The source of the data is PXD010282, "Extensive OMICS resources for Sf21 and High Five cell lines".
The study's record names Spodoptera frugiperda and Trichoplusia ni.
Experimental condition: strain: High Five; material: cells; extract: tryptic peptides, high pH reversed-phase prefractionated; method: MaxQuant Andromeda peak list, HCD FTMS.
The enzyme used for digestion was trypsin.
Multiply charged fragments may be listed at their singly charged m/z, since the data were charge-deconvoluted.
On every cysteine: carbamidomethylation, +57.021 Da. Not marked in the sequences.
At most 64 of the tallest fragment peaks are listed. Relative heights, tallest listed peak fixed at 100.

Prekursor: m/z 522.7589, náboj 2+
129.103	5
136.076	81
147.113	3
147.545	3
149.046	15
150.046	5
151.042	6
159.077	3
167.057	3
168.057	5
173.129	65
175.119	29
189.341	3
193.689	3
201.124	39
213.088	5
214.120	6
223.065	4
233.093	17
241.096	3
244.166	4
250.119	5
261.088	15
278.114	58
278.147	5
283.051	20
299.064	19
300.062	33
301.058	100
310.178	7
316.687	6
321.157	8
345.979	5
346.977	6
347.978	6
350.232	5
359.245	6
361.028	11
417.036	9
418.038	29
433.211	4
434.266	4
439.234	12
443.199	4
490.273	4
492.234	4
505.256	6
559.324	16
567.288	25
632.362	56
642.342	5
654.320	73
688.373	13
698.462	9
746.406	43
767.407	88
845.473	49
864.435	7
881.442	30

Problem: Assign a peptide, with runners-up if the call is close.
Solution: YNLSQTYR (firm, 99%)

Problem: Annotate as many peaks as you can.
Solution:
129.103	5 [none]
136.076	81 [imm. Y]
147.113	3 [none]
147.545	3 [none]
149.046	15 [none]
150.046	5 [none]
151.042	6 [none]
159.077	3 [none]
167.057	3 [none]
168.057	5 [none]
173.129	65 [none]
175.119	29 [y1+]
189.341	3 [none]
193.689	3 [none]
201.124	39 [none]
213.088	5 [none]
214.120	6 [none]
223.065	4 [none]
233.093	17 [none]
241.096	3 [none]
244.166	4 [none]
250.119	5 [a2+]
261.088	15 [b2-NH3+]
278.114	58 [b2+]
278.147	5 [none]
283.051	20 [none]
299.064	19 [none]
300.062	33 [none]
301.058	100 [none]
310.178	7 [none]
316.687	6 [none]
321.157	8 [y2-NH3+]
345.979	5 [none]
346.977	6 [none]
347.978	6 [none]
350.232	5 [none]
359.245	6 [none]
361.028	11 [none]
417.036	9 [none]
418.038	29 [none]
433.211	4 [none]
434.266	4 [none]
439.234	12 [y3+]
443.199	4 [none]
490.273	4 [none]
492.234	4 [none]
505.256	6 [none]
559.324	16 [none]
567.288	25 [y4+]
632.362	56 [none]
642.342	5 [none]
654.320	73 [y5+]
688.373	13 [none]
698.462	9 [none]
746.406	43 [none]
767.407	88 [y6+]
845.473	49 [none]
864.435	7 [y7-NH3+]
881.442	30 [y7+]

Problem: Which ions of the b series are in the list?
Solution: b2.

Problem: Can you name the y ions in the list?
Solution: y1, y3, y4, y5, y6 and y7.

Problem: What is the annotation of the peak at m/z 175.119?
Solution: m/z 175.119 = y1+; the last residue (R), charge 1+.

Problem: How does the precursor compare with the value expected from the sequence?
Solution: Since the calculated m/z is 522.7591, the error works out to -0.3 ppm.